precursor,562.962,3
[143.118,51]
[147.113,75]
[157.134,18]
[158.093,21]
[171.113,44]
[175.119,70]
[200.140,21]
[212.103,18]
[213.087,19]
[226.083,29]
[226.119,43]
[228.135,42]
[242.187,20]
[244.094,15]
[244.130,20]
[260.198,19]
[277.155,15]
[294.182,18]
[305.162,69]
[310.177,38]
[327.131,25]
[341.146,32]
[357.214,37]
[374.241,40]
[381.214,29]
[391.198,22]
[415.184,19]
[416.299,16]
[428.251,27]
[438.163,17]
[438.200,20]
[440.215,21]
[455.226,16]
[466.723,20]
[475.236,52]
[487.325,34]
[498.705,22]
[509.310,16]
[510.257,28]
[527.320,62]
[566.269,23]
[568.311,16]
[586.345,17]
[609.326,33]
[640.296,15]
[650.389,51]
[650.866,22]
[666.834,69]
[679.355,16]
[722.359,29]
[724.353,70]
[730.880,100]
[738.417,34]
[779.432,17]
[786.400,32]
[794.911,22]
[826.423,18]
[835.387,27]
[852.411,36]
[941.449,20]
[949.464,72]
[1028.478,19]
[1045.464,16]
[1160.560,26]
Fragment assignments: 143.118 a2, 147.113 y1, 171.113 b2, 310.177 y2, 327.131 internal DPN, 341.146 internal PQD, 357.214 internal IKD, 381.214 y3, 415.184 internal DVEA, 428.251 internal AIKD, 440.215 internal PQDV, 455.226 internal KDPN, 466.723 y8-17^2, 475.236 y8^2, 509.310 b5-18, 510.257 y4, 527.320 b5, 609.326 y5, 640.296 internal PQDVEA, 724.353 y6, 738.417 b7, 835.387 y7-17, 852.411 y7, 949.464 y8, 1160.560 y10
Candidate: VAIKDPNPQDVEAYK - secure
Mods: none
Share of listed intensity explained: 45%
Bond coverage: 10 of 14
Organism: Fusobacterium nucleatum
Order not shown by the fragments: V1-A2, I3-D5, P6-N7

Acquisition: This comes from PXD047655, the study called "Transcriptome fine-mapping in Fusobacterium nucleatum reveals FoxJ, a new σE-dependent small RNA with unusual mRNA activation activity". Taxon: Fusobacterium nucleatum subsp. nucleatum ATCC 23726. Sample details: strain: ATCC 23726; material: cells; genome: NZ_CP028109.1. The digesting enzyme was trypsin. The mass spectrometer used was Orbitrap Fusion, with HCD as the fragmentation method.